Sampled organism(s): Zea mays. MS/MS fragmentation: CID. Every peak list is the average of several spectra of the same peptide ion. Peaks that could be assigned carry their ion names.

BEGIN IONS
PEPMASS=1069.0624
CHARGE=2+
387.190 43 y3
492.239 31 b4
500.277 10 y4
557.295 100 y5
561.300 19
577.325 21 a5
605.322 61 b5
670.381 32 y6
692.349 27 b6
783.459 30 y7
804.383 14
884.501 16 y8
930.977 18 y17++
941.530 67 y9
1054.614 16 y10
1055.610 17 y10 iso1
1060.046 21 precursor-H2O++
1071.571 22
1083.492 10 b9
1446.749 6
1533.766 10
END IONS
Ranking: {"LYTNISFDELGTLLGIDPR": "confident"}
Modified residues: none | Elemental formula: C97H153N23O31 | Monoisotopic mass: 2136.1103 Da | Share of listed intensity explained: 88% | Bond coverage: 12 of 18